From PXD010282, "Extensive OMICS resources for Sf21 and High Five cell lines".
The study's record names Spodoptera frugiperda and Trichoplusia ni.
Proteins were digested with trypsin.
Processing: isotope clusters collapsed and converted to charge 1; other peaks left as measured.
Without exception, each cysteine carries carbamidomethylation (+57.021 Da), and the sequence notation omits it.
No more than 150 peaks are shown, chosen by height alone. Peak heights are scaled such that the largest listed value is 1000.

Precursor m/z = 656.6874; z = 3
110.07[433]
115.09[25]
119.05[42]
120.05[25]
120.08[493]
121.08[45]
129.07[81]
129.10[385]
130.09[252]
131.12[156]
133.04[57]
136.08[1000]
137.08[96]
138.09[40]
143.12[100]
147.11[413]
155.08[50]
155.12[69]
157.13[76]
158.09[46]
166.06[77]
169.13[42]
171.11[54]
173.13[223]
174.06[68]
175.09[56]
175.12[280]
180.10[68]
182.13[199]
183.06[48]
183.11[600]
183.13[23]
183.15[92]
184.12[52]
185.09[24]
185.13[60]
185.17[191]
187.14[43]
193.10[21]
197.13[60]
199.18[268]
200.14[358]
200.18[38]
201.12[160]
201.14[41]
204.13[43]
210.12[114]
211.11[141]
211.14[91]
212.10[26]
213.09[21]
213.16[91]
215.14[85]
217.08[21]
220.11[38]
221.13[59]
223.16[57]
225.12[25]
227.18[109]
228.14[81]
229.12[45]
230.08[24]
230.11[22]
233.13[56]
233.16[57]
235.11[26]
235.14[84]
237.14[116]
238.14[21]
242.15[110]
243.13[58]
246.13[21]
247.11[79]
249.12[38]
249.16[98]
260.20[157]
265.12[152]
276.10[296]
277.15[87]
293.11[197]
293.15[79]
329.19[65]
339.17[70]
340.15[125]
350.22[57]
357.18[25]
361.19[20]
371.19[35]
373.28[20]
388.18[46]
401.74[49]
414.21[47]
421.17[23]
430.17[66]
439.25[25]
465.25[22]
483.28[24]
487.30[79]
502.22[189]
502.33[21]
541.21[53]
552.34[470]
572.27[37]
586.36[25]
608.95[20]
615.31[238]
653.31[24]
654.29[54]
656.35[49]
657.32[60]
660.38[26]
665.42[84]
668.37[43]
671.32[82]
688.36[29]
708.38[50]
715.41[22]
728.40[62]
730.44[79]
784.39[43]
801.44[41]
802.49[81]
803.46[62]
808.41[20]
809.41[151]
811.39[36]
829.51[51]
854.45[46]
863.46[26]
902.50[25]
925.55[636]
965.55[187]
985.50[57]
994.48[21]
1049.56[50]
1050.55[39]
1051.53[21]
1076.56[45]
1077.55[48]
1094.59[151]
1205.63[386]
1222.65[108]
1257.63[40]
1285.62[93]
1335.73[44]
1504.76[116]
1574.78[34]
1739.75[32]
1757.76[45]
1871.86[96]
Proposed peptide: unidentified
Measured neutral mass: 1967.040 Da